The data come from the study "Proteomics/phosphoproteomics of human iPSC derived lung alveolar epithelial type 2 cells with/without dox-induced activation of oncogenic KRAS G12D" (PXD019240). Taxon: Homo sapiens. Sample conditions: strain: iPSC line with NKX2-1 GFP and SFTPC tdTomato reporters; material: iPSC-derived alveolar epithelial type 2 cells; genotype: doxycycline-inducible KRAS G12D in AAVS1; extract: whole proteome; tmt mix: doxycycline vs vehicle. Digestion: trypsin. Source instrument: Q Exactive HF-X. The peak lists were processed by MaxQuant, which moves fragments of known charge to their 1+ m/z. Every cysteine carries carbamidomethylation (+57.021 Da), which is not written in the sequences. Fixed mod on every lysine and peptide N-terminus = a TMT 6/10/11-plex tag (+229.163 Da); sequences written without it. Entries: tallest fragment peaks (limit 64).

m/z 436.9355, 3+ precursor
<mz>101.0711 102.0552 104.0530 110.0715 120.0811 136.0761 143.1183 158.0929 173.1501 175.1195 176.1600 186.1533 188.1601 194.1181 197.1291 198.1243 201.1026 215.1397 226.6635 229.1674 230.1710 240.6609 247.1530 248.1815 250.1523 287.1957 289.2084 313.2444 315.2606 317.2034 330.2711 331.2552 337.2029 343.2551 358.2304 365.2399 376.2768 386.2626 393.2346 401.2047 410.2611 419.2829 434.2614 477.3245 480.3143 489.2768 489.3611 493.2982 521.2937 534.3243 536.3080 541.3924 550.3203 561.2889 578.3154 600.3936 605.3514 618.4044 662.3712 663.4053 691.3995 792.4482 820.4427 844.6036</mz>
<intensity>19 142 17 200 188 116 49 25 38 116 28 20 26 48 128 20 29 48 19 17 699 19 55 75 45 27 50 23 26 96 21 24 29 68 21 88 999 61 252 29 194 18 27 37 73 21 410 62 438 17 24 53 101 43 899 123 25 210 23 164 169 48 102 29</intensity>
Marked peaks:
mz,ion
376.28,y1 +K
489.36,y2 +I
618.40,y3 +E
393.23,b1 +Y
521.29,b2 +Q
578.32,b3 +G
691.40,b4 +L
820.44,b5 +E
600.39,y3-H2O
561.29,b3-NH3
365.24,a1
493.30,a2
550.32,a3
663.41,a4
792.45,a5
101.07,imm. Q
102.06,imm. E
136.08,imm. Y
230.17,intact tag
Peptide candidates:
1. YQGLEIK: confident, 98%
Calculated mass: 1307.7855 Da | Precursor mass error: -0.6 ppm | Share of listed intensity explained: 70% | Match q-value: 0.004 | Source protein: Targeting protein for Xklp2 (TPX2, Q9ULW0) | Protein's organism: Homo sapiens | Order not fixed by the main ion series: none